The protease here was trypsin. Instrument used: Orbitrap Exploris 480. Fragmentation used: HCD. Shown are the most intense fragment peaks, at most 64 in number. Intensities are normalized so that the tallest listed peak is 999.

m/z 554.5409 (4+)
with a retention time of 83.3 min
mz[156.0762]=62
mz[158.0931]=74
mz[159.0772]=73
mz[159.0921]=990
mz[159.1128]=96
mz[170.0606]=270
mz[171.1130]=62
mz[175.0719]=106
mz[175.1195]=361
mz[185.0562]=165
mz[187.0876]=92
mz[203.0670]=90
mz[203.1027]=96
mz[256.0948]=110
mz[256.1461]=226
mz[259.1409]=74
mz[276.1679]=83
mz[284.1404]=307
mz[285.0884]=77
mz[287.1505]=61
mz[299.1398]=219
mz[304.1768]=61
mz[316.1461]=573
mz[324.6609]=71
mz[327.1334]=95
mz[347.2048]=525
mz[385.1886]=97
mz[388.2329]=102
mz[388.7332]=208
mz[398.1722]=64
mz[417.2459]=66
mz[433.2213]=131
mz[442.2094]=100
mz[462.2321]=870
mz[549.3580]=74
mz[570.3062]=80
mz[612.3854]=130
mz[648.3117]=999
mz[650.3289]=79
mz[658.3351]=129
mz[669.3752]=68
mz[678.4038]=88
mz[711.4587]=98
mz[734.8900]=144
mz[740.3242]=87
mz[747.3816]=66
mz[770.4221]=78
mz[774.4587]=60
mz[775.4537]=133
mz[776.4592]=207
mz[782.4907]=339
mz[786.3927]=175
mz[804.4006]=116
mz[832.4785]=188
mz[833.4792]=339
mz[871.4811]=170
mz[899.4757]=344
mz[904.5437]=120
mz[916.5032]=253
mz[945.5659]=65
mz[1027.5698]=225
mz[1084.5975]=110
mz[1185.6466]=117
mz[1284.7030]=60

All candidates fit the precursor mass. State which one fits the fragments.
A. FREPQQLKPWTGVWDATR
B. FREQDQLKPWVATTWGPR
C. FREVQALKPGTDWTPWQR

Candidate A: FREPQQLKPWTGVWDATR.

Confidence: 99%
Ion assignments: 158.0931 y1-NH3; 159.0772 TG internal; 159.0921 imm W; 175.1195 y1; 256.1461 PW-CO internal; 259.1409 y2-NH3; 276.1679 y2; 284.1404 PW internal; 287.1505 b2-NH3; 304.1768 b2; 316.1461 y5-NH3++; 324.6609 y5++; 347.2048 y3; 385.1886 b6-NH3++; 433.2213 b3; 442.2094 PWTG internal; 462.2321 y4; 648.3117 y5; 650.3289 y11-NH3++; 658.3351 b5; 734.8900 b12++; 747.3816 y6; 786.3927 b6; 804.4006 y7; 871.4811 a7; 899.4757 b7; 1027.5698 b8